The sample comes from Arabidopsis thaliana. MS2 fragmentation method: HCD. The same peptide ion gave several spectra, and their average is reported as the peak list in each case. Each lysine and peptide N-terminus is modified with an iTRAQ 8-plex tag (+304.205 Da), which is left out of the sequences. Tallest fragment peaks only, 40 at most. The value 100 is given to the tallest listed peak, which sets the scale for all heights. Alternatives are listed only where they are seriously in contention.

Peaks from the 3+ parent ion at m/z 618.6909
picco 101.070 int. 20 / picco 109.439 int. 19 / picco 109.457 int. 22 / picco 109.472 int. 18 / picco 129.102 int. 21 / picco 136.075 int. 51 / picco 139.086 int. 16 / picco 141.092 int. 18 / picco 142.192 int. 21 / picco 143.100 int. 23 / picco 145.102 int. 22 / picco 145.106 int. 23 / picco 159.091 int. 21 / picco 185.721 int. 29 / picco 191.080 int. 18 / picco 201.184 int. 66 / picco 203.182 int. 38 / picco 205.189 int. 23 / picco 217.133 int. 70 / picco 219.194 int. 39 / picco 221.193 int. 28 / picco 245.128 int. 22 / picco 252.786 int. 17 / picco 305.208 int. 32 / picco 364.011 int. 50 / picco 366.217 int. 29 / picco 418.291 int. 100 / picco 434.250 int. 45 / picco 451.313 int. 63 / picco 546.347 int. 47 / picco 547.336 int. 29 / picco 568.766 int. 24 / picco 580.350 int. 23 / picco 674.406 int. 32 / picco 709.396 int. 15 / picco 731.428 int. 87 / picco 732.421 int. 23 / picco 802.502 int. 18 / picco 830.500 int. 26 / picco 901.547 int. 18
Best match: LQQGVAPFEEK (almost certain)
Mods: only the fixed ones | Cleavages seen: 8 of 10 | Protein: 4-hydroxy-3-methylbut-2-en-1-yl diphosphate synthase (ferredoxin), chloroplastic (ISPG, F4K0E8) | Organism: Arabidopsis thaliana | Order taken from the database: A6-F8
Annotation: 451.313: y1; 580.350: y2; 709.396: y3; 418.291: b1; 546.347: b2; 674.406: b3; 731.428: b4; 830.500: b5; 802.502: a5; 101.070: immonium Q; 305.208: whole tag; 732.421: b4 M+1